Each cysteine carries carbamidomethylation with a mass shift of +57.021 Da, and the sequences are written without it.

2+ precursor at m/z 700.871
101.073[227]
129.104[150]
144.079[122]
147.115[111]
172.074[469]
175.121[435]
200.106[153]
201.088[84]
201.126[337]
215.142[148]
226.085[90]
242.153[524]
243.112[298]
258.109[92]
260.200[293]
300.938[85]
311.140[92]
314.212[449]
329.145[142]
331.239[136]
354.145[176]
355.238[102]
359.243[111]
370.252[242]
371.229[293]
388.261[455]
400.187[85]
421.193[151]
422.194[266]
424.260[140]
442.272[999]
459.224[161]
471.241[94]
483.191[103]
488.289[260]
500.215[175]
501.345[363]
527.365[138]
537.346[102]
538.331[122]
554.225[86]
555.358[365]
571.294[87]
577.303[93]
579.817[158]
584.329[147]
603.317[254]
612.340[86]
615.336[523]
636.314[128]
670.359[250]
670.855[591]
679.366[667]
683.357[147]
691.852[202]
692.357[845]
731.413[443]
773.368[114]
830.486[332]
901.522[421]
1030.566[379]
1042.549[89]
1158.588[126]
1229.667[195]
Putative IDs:
1. (carb)-QAQEAVKDEAIR [80%]
2. something unlisted [20%]
Observed mass: 1399.727 Da
Fragment annotation:
- immonium Q, 101.07
- a1, 144.08
- b1, 172.07
- y1, 175.12
- internal AQ, 200.11
- internal EA, 201.09
- b2-NH3, 226.09
- b2, 243.11
- b3-NH3, 354.15
- y3, 359.24
- internal AQEA, 400.19
- b4-NH3, 483.19
- y4, 488.29
- b4, 500.22
- b5-NH3, 554.23
- y10++, 579.82
- y5, 603.32
- y11++, 615.34
- precursor-NH3++, 692.36
- y6, 731.41
- y7, 830.49
- y8, 901.52
- y9, 1030.57
- y11, 1229.67

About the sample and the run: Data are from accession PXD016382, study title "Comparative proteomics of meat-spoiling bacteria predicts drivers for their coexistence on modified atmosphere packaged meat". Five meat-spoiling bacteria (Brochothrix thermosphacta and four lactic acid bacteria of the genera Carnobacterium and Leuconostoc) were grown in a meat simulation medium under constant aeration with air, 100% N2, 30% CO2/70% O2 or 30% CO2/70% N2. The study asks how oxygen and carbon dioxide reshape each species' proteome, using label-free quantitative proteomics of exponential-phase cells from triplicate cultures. Recorded for this sample: material: bacterial cells; medium: meat simulation medium; time: exponential growth phase. The enzyme used for digestion was trypsin. Spectra from Q Exactive HF-X, fragmentation method HCD.